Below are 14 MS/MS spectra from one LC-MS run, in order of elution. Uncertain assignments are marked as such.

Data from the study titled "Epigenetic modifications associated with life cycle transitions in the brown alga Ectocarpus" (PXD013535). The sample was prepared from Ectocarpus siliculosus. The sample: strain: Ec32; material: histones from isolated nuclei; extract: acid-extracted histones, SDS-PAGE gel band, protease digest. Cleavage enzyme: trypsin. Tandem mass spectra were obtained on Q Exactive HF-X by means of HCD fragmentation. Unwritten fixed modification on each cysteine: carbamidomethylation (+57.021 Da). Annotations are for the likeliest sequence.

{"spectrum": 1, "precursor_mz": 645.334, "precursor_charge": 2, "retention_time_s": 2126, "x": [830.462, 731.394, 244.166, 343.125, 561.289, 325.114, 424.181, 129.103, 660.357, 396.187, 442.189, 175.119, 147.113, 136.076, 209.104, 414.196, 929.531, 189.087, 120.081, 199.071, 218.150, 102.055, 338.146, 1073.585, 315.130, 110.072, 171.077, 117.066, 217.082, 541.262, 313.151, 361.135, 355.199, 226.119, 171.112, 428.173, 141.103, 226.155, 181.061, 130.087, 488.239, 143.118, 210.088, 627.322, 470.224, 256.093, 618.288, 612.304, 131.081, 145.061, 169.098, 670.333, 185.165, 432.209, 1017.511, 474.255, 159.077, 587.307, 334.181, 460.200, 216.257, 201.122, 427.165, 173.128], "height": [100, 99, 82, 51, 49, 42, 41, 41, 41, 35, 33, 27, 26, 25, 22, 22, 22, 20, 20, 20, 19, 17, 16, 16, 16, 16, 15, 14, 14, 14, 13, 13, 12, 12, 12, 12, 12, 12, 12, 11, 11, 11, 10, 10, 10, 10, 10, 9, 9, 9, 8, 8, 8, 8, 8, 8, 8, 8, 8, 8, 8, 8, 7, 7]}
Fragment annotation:
147.113  y1+
244.166  y2+
474.255  y4+
561.289  y5+
660.357  y6+
731.394  y7+
830.462  y8+
929.531  y9+
1073.585  y11+
217.082  b2+
361.135  b4+
460.200  b5+
129.103  y1-H2O+
130.087  y1-NH3+
226.155  y2-H2O+
355.199  y3-H2O+
199.071  b2-H2O+
256.093  b3-H2O+
343.125  b4-H2O+
442.189  b5-H2O+
541.262  b6-H2O+
612.304  b7-H2O+
102.055  a1+
189.087  a2+
432.209  a5+
117.066  SG-CO internal
143.118  VA-CO internal
145.061  SG internal
171.112  VA internal
Peptide call: ESGSVVAVSTEPK
Match confidence: secure, 99%
Molecular formula: C54H92N14O22
Bond coverage: 9 of 12
Organism: Ectocarpus siliculosus
Precursor neutral mass: 1288.653 Da
Residues whose order the peaks leave open: E1-S2, G3-S4, T10-E11

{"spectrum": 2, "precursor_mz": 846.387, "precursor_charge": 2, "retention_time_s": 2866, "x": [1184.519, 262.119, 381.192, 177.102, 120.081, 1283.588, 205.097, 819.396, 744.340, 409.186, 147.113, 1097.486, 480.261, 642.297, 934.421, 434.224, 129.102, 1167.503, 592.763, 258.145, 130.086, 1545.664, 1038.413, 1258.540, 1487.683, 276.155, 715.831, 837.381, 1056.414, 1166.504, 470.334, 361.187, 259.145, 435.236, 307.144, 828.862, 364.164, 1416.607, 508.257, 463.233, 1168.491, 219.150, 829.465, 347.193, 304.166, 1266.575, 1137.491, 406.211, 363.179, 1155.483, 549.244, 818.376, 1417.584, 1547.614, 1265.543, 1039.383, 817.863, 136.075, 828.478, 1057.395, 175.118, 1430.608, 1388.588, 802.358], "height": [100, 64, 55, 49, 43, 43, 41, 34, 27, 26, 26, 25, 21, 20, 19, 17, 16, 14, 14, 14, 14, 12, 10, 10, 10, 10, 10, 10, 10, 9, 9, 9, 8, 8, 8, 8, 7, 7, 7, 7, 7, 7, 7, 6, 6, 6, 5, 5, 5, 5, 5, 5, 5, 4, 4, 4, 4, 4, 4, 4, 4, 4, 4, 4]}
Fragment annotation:
147.113  y1+
276.155  y2+
347.193  y3+
434.224  y4+
819.396  y7+
934.421  y8+
1097.486  y9+
1184.519  y10+
592.763  y10++
1283.588  y11+
642.297  y11++
715.831  y12++
1487.683  y13+
744.340  y13++
205.097  b2+
262.119  b3+
409.186  b4+
508.257  b5+
1258.540  b11+
1416.607  b13+
1545.664  b14+
129.102  y1-H2O+
130.086  y1-NH3+
258.145  y2-H2O+
1166.504  y10-H2O+
177.102  a2+
381.192  a4+
480.261  a5+
837.381  parent-H2O++
304.166  GFV internal
549.244  YDNR internal
120.081  imm(F)
136.075  imm(Y)
Peptide call: GFGFVSYDNRDSAEK
Match confidence: secure, 99%
Molecular formula: C74H106N20O26
Bond coverage: 11 of 14
Organism: Ectocarpus siliculosus
Precursor neutral mass: 1690.759 Da
Residues whose order the peaks leave open: G1-F2, N9-D11

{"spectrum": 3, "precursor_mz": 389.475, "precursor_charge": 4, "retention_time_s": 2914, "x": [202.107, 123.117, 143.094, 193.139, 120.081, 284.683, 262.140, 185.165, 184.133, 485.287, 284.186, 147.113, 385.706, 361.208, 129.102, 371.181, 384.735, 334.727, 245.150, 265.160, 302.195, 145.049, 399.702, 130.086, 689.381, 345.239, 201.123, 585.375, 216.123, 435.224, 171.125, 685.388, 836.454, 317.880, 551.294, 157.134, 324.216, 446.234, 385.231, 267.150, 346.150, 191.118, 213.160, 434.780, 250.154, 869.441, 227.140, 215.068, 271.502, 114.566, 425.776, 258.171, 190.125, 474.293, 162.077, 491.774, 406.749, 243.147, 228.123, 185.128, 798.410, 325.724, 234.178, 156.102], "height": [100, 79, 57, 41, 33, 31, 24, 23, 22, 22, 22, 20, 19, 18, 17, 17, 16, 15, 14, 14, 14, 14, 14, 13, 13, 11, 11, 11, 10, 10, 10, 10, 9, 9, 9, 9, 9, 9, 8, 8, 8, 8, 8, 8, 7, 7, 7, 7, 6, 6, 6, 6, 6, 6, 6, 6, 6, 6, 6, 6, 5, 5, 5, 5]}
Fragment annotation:
147.113  y1+
262.140  y2+
361.208  y3+
474.293  y4+
213.160  b2+
129.102  y1-H2O+
130.086  y1-NH3+
185.165  a2+
120.081  imm(F)
Peptide call: VLPHRYPFALVDK
Match confidence: secure, 99%
Molecular formula: C75H115N19O17
Bond coverage: 5 of 12
Organism: Ectocarpus siliculosus
Precursor neutral mass: 1553.871 Da
Residues whose order the peaks leave open: V1-L2, P3-A9

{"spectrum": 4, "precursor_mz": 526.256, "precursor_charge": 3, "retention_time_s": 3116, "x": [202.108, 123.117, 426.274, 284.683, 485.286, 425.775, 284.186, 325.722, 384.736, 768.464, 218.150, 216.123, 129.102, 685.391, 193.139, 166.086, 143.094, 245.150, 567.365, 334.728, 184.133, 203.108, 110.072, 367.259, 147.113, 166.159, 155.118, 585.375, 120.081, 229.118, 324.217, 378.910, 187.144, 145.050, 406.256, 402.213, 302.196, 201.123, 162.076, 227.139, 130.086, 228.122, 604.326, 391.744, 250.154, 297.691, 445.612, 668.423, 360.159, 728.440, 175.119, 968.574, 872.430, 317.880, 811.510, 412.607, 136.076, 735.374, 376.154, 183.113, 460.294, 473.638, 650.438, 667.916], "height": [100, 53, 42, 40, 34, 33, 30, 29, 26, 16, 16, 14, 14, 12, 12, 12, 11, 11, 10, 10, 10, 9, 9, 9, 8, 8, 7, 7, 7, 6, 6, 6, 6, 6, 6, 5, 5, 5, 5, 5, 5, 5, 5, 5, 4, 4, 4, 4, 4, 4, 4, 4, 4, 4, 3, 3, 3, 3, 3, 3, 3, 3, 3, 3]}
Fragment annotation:
147.113  y1+
218.150  y2+
604.326  y6+
735.374  y7+
872.430  y8+
129.102  y1-H2O+
130.086  y1-NH3+
201.123  y2-NH3+
110.072  imm(H)
Peptide call: VMDLM[+15.9949]VHMATVDAK
Match confidence: favoured, 65%
Could also be: VM[+15.9949]DLMVHMATVDAK (outside chance, 25%)
Positional isomers that this scan does not fully resolve.
Organism: Ectocarpus siliculosus
Precursor neutral mass: 1575.746 Da

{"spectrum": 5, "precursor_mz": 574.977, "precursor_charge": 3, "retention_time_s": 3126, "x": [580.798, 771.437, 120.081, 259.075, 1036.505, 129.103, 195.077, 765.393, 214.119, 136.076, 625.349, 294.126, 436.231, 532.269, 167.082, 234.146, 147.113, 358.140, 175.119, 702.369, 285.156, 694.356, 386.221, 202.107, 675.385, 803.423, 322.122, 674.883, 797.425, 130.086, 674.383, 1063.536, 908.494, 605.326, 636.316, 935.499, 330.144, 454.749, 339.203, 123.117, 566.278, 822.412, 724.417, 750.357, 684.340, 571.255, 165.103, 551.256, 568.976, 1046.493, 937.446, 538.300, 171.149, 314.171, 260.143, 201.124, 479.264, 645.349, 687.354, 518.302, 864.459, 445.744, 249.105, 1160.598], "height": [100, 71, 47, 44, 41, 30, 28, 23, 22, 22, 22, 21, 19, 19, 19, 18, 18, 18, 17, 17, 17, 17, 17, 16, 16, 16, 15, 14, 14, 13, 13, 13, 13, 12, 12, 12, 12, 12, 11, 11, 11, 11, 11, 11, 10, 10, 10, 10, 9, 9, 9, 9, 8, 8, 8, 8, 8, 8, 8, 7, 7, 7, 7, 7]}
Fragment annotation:
147.113  y1+
234.146  y2+
674.383  y7+
771.437  y8+
386.221  y8++
908.494  y9+
454.749  y9++
625.349  y12++
674.883  y13++
724.417  y14++
129.103  y1-H2O+
130.086  y1-NH3+
445.744  y9-H2O++
259.075  b2-NH3+
358.140  b3-NH3+
571.255  b5-H2O+
684.340  b6-H2O+
797.425  b7-H2O+
687.354  b13-NH3++
568.976  parent-H2O+++
285.156  VAN internal
314.171  VVD internal
479.264  DIIH internal
538.300  PGVANV internal
675.385  y13++ isotope
Peptide call: QM[+15.9949]VVDIIHPGVANVSK
Match confidence: secure, 99%
Molecular formula: C75H127N21O23S
Bond coverage: 8 of 15
Organism: Ectocarpus siliculosus
Precursor neutral mass: 1721.909 Da
Residues whose order the peaks leave open: Q1-M2, D5-I7, G10-V14

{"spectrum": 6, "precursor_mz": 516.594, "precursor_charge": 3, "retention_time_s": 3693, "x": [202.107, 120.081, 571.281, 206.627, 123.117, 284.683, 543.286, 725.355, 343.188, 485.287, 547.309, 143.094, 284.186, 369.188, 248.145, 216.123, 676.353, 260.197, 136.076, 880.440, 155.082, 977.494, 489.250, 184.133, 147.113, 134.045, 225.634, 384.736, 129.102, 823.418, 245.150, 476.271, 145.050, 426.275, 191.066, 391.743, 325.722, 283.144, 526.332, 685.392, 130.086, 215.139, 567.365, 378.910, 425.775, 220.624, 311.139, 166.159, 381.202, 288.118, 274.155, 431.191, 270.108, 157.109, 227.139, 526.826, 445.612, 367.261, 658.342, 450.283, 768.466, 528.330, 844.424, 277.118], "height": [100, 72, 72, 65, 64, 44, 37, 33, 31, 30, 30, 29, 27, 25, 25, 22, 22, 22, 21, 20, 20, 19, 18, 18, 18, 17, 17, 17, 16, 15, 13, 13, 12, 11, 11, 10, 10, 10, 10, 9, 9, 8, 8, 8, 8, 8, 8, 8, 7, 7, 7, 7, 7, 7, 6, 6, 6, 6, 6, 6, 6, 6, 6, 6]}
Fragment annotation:
147.113  y1+
260.197  y2+
476.271  y4+
547.309  y5+
274.155  y5++
676.353  y6+
823.418  y7+
880.440  y8+
977.494  y9+
489.250  y9++
343.188  b2+
220.624  b3++
571.281  b4+
725.355  b6+
129.102  y1-H2O+
130.086  y1-NH3+
658.342  y6-H2O+
543.286  a4+
270.108  EAS-H2O internal
288.118  EAS internal
431.191  PGFE internal
120.081  imm(F)
Peptide call: RWPMPGFEASELK
Match confidence: secure, 99%
Molecular formula: C71H106N18O19S
Bond coverage: 10 of 12
Organism: Ectocarpus siliculosus
Precursor neutral mass: 1546.760 Da
Residues whose order the peaks leave open: R1-W2, S10-E11

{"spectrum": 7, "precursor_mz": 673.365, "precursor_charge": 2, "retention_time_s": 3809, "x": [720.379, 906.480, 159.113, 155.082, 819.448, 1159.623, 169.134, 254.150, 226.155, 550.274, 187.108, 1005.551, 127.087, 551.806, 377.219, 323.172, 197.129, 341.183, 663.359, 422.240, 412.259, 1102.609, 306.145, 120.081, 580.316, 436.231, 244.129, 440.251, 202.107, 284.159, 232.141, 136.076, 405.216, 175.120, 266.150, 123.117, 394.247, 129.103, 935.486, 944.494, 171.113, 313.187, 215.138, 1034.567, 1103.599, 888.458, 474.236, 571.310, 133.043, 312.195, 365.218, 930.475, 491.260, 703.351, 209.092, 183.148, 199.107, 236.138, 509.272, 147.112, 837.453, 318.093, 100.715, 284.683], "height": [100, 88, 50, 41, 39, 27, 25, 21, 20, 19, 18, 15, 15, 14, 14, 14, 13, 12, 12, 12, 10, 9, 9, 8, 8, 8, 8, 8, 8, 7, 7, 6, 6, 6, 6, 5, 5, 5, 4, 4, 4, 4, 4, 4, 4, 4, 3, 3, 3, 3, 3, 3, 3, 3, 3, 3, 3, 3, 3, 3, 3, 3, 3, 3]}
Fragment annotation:
175.120  y1+
232.141  y2+
436.231  y4+
550.274  y5+
663.359  y6+
720.379  y7+
819.448  y8+
906.480  y9+
1005.551  y10+
1102.609  y11+
551.806  y11++
1159.623  y12+
580.316  y12++
187.108  b2+
244.129  b3+
341.183  b4+
440.251  b5+
703.351  y7-NH3+
571.310  y12-H2O++
323.172  b4-H2O+
422.240  b5-H2O+
509.272  b6-H2O+
159.113  a2+
313.187  a4+
412.259  a5+
127.087  GP-CO internal
155.082  GP internal
169.134  PV-CO internal
171.113  GI internal
197.129  PV internal
254.150  VGP internal
266.150  PVS-H2O internal
284.159  PVS internal
120.081  imm(F)
Peptide call: SVGPVSVGINGFGR
Match confidence: secure, 99%
Molecular formula: C59H96N18O18
Bond coverage: 11 of 13
Organism: Ectocarpus siliculosus
Precursor neutral mass: 1344.715 Da
Residues whose order the peaks leave open: S1-V2, G11-F12

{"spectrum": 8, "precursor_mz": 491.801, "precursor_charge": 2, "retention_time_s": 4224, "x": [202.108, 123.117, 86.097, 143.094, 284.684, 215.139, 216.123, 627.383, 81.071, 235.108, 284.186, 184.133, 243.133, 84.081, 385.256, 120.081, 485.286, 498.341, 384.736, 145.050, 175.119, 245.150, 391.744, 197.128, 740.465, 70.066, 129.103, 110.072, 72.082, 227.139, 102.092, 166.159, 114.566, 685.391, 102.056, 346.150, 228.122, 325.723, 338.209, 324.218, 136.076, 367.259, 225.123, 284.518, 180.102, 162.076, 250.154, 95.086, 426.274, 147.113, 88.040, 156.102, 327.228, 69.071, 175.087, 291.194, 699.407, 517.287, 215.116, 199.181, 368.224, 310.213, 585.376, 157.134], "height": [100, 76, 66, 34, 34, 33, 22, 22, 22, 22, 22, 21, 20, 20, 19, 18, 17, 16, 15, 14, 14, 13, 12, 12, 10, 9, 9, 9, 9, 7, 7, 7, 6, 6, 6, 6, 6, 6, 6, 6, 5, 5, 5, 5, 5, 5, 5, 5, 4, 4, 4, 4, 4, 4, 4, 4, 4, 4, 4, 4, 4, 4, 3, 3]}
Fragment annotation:
175.119  y1+
385.256  y3+
498.341  y4+
627.383  y5+
740.465  y6+
243.133  b2+
225.123  b2-H2O+
338.209  b3-H2O+
102.056  a1+
215.139  a2+
70.066  imm(P)
86.097  imm(L/I)
Peptide call: ELIELPLR
Match confidence: secure, 99%
Molecular formula: C45H79N11O13
Bond coverage: 5 of 7
Precursor neutral mass: 981.587 Da
Residues whose order the peaks leave open: E1-L2, P6-L7

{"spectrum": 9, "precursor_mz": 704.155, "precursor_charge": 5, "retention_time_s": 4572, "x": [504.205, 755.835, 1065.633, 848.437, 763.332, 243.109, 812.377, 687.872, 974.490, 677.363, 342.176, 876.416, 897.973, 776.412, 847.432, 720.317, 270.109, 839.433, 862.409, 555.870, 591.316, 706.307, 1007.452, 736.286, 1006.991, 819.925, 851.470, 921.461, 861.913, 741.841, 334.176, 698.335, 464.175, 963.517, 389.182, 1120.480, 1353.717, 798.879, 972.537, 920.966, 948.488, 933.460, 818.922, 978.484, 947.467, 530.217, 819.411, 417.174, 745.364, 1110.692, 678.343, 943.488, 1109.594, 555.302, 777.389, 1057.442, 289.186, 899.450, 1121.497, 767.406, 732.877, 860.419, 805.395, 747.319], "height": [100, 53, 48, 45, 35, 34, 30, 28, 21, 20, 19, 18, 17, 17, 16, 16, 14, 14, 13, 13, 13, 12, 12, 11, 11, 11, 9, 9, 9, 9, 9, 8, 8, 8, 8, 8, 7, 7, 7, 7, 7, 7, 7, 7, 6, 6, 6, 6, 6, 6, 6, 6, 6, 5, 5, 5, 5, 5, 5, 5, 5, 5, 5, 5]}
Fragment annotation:
289.186  y3+
972.537  y9+
1109.594  y10+
555.302  y10++
1353.717  y12+
677.363  y12++
776.412  y14++
819.925  y15++
848.437  y16++
897.973  y17++
1057.442  b8+
720.317  b12++
755.835  b13++
812.377  b14++
861.913  b15++
767.406  y14-H2O++
839.433  y16-H2O++
747.319  b13-NH3++
862.409  b15++ isotope
Peptide call: DWKEM[+15.9949]VHDPEVGAIVVGSPTPFHAEQIIEAAK
Match confidence: probable, 90%
Molecular formula: C158H242N40O49S
Bond coverage: 12 of 31
Organism: Ectocarpus siliculosus
Precursor neutral mass: 3515.739 Da
Residues whose order the peaks leave open: D1-D8, P9-G12, P19-T20, P21-F22, A24-E29, A30-K32
Apparently also in the isolation window: GVQDSEEFDLIIGSDGANSR (3+), giving y7+ 706.307, y8+ 763.332, y9+ 876.416, b10+ 1120.480

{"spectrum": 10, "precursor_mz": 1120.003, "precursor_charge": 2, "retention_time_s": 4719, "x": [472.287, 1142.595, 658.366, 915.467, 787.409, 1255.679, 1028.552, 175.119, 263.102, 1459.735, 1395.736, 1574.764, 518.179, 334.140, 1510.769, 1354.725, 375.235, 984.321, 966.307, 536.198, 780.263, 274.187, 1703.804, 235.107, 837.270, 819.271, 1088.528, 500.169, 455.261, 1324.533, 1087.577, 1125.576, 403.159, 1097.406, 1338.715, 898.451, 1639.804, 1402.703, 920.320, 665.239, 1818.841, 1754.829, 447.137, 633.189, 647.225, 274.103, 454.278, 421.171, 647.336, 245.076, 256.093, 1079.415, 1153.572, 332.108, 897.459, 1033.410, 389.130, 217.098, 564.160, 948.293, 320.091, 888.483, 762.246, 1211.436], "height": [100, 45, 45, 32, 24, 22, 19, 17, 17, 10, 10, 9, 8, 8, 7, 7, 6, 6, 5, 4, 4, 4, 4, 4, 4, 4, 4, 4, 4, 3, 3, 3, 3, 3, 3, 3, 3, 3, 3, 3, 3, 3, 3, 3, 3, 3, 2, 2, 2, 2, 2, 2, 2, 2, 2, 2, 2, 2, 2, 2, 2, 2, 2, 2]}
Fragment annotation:
175.119  y1+
274.187  y2+
375.235  y3+
472.287  y4+
658.366  y5+
787.409  y6+
915.467  y7+
1028.552  y8+
1142.595  y9+
1255.679  y10+
1402.703  y11+
1459.735  y12+
1574.764  y13+
1703.804  y14+
1818.841  y15+
263.102  b2+
334.140  b3+
421.171  b4+
536.198  b5+
665.239  b6+
780.263  b7+
984.321  b9+
1097.406  b10+
1324.533  b12+
454.278  y4-H2O+
455.261  y4-NH3+
897.459  y7-H2O+
1125.576  y9-NH3+
1338.715  y11-CH4SO+
1395.736  y12-CH4SO+
1510.769  y13-CH4SO+
1639.804  y14-CH4SO+
1754.829  y15-CH4SO+
403.159  b4-H2O+
647.225  b6-H2O+
819.271  b8-H2O+
920.320  b9-CH4SO+
966.307  b9-H2O+
1033.410  b10-CH4SO+
235.107  a2+
245.076  DE internal
256.093  DAS-H2O internal
274.103  DAS internal
320.091  DGM[+15.9949] internal
332.108  SDE internal
389.130  DASD internal
447.137  SDED internal
Peptide call: FDASDEDGM[+15.9949]INLQEWPTVR
Match confidence: secure, 99%
Molecular formula: C96H143N25O35S
Bond coverage: 17 of 18
Organism: Ectocarpus siliculosus
Precursor neutral mass: 2237.991 Da
Residues whose order the peaks leave open: F1-D2

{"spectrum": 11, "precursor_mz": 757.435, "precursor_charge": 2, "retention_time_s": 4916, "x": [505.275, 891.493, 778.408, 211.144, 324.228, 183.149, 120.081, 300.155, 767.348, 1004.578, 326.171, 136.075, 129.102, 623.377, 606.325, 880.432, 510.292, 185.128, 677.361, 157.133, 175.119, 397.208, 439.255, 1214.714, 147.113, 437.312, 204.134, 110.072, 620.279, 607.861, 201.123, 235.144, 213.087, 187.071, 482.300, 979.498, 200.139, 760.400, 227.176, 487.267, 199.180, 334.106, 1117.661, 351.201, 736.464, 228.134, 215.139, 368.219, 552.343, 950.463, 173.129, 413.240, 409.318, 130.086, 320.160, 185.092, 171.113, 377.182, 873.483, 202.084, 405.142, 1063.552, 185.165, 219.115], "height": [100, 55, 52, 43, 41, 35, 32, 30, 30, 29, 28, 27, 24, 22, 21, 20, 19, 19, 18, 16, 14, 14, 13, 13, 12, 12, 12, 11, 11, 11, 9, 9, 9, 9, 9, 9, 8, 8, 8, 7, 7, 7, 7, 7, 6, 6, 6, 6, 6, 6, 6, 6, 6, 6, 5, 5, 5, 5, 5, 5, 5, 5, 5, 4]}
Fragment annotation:
147.113  y1+
204.134  y2+
351.201  y3+
505.275  y5+
606.325  y6+
677.361  y7+
778.408  y8+
891.493  y9+
1004.578  y10+
1117.661  y11+
1214.714  y12+
607.861  y12++
185.128  b2+
300.155  b3+
397.208  b4+
510.292  b5+
623.377  b6+
736.464  b7+
129.102  y1-H2O+
130.086  y1-NH3+
760.400  y8-H2O+
873.483  y9-H2O+
157.133  a2+
482.300  a5+
183.149  PL-CO internal
185.092  DP-CO internal
187.071  AD internal
199.180  LL-CO internal
211.144  PL internal
213.087  DP internal
215.139  LT internal
227.176  LL internal
324.228  PLL internal
326.171  DPL internal
437.312  PLLL internal
439.255  DPLL internal
120.081  imm(F)
Peptide call: LADPLLLTATPGFGK
Match confidence: secure, 99%
Molecular formula: C71H116N16O20
Bond coverage: 12 of 14
Organism: Ectocarpus siliculosus
Precursor neutral mass: 1512.855 Da
Residues whose order the peaks leave open: L1-A2, P11-G12
Apparently also in the isolation window: VYGLNNVQAGEM[+15.9949]VIFDCGLR (3+), giving y1+ 175.119, b3+ 320.160, y5+ 620.279, y6+ 767.348, y7+ 880.432, y8+ 979.498

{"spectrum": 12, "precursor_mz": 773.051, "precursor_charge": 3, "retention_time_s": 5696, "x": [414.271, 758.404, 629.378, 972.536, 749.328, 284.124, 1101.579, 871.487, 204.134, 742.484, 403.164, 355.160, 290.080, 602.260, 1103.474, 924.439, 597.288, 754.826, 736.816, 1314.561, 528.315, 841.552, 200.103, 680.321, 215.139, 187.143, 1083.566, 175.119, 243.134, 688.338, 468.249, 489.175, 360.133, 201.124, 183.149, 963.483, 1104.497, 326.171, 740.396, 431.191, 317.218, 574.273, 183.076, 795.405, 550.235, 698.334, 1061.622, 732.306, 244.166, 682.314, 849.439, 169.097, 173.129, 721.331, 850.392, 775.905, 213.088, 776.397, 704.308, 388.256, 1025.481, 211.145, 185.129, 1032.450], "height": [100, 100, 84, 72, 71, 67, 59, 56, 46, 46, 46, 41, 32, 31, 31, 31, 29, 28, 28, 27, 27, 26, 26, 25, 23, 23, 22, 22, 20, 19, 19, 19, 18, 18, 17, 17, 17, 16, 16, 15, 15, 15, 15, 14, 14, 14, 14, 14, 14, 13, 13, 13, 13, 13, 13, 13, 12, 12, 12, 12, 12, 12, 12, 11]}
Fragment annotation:
204.134  y2+
317.218  y3+
414.271  y4+
528.315  y5+
758.404  y7+
871.487  y8+
972.536  y9+
1101.579  y10+
200.103  b2+
360.133  b3+
489.175  b4+
602.260  b5+
749.328  b6+
1032.450  b9+
1103.474  b10+
740.396  y7-H2O+
1083.566  y10-H2O+
775.905  y15-H2O++
776.397  y15-NH3++
849.439  y16-H2O++
183.076  b2-NH3+
732.306  b6-NH3+
721.331  a6+
169.097  PA internal
183.149  PL-CO internal
185.129  AL internal
187.143  TL-CO internal
211.145  PL internal
215.139  TL internal
243.134  EL internal
284.124  PAD internal
290.080  CE internal
355.160  PADA internal
403.164  CEL internal
431.191  FPAD internal
550.235  CELF internal
597.288  PADALE internal
Peptide call: AQCELFPADALETLETNPLGK
Match confidence: secure, 99%
Molecular formula: C101H161N25O35S
Bond coverage: 15 of 20
Organism: Ectocarpus siliculosus
Precursor neutral mass: 2316.131 Da
Residues whose order the peaks leave open: A1-Q2, P7-D9, E15-T16, G20-K21

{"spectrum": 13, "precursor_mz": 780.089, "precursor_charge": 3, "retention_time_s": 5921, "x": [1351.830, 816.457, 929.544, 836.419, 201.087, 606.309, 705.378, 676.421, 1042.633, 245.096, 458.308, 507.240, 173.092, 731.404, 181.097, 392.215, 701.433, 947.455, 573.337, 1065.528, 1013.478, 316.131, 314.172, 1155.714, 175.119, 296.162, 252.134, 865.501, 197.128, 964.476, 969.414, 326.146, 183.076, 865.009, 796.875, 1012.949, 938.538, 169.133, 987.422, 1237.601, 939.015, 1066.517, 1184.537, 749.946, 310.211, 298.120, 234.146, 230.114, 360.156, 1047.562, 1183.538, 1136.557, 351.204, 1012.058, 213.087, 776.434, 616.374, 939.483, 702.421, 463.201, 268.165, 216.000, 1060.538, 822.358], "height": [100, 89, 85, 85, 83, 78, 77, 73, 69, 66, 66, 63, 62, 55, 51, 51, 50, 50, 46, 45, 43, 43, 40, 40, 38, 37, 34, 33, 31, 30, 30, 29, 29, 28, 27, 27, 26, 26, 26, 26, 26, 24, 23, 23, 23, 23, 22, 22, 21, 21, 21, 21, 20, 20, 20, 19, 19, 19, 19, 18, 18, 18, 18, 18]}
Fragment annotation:
175.119  y1+
458.308  y4+
573.337  y5+
701.433  y6+
816.457  y7+
929.544  y8+
1042.633  y9+
1155.714  y10+
1351.830  y12+
676.421  y12++
749.946  y13++
865.009  y15++
938.538  y16++
1012.058  y17++
245.096  b2+
316.131  b3+
463.201  b4+
987.422  b8+
1183.538  b10+
181.097  b2-CH4SO+
252.134  b3-CH4SO+
298.120  b3-H2O+
822.358  b7-H2O+
969.414  b8-H2O+
169.133  PV-CO internal
197.128  PV internal
310.211  PVI internal
1184.537  b10+ isotope
Peptide call: M[+15.9949]PAFFETFPVILIDKDGIIR
Match confidence: secure, 99%
Molecular formula: C111H172N24O29S
Bond coverage: 14 of 19
Organism: Ectocarpus siliculosus
Precursor neutral mass: 2337.245 Da
Residues whose order the peaks leave open: M1-P2, E6-T7, P9-V10, G17-I19
Apparently also in the isolation window: EALMTTVHAM[+15.9949]TATQMVVDGTSK (3+), giving b2+ 201.087, y2+ 234.146, b3+ 314.172, y4+ 392.215, y5+ 507.240, y6+ 606.309, y7+ 705.378, y8+ 836.419, y9+ 964.476, y10+ 1065.528, y11+ 1136.557

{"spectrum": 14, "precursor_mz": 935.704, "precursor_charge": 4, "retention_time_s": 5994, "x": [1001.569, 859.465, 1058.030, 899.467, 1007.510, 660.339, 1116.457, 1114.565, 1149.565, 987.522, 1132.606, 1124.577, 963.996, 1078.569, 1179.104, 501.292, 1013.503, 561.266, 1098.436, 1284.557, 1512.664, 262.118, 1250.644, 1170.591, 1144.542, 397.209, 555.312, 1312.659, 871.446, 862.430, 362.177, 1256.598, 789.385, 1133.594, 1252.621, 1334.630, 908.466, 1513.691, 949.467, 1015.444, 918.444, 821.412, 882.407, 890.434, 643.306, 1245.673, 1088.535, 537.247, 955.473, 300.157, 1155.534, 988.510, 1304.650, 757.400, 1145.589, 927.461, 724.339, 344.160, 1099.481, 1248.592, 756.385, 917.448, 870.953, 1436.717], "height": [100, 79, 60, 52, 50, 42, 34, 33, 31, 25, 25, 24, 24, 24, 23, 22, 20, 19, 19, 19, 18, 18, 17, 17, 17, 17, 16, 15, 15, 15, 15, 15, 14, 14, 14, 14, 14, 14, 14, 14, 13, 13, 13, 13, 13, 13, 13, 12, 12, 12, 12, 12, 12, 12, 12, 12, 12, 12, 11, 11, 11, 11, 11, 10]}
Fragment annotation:
859.465  y9+
987.522  y10+
1124.577  y11+
1252.621  y12+
821.412  y15++
870.953  y16++
899.467  y17++
963.996  y18++
1007.510  y19++
1058.030  y20++
1114.565  y21++
1179.104  y22++
1312.659  y25++
262.118  b3+
537.247  b6+
1116.457  b11+
1284.557  b13+
1512.664  b15+
862.430  y16-NH3++
955.473  y18-NH3++
1170.591  y22-NH3++
1098.436  b11-H2O+
300.157  AVE internal
397.209  PAVE internal
Peptide call: GGFAGFYDEATPAVELTSEGVEFLQHQPGSVLGSSR
Match confidence: probable, 90%
Molecular formula: C166H247N43O56
Bond coverage: 16 of 35
Organism: Ectocarpus siliculosus
Precursor neutral mass: 3738.787 Da
Residues whose order the peaks leave open: G1-F3, A4-F6, Y7-T11, P12-A13, E22-L24, P28-R36